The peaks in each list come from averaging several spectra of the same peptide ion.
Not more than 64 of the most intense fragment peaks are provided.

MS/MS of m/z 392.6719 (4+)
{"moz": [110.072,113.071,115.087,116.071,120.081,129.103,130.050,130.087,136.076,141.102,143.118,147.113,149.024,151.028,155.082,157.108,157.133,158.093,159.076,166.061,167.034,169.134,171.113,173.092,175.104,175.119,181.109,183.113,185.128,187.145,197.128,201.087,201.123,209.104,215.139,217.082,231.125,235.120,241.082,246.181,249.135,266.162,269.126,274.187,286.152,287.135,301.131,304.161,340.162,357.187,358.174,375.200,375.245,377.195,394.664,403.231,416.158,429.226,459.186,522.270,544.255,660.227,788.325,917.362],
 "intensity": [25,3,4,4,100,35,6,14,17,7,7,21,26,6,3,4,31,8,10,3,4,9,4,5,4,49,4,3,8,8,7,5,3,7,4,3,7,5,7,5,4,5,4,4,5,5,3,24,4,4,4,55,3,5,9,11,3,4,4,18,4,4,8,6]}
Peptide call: KHYDEDEEFAER (prob. 0.99)
Modified residues: none
Chemical formula: C67H94N18O26
Explained intensity: 55%
Cleavages seen: 9 of 11
What each peak is: 110.072 = Imm-H; 120.081 = Imm-F; 136.076 = Imm-Y; 157.108 = y1-H2O; 158.093 = y1-NH3; 173.092 = internal AE-CO; 175.119 = y1; 201.087 = internal AE; 249.135 = b2-NH3; 266.162 = b2; 286.152 = y2-H2O; 287.135 = y2-NH3; 301.131 = internal HY; 304.161 = y2; 357.187 = y3-H2O; 358.174 = y3-NH3; 375.200 = y3; 394.664 = b6 2+; 416.158 = internal HYD; 429.226 = b3; 459.186 = b7 2+; 522.270 = y4; 544.255 = b4; 788.325 = b6; 917.362 = b7

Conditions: Sample: Escherichia coli. The technique used to fragment the peptides was HCD.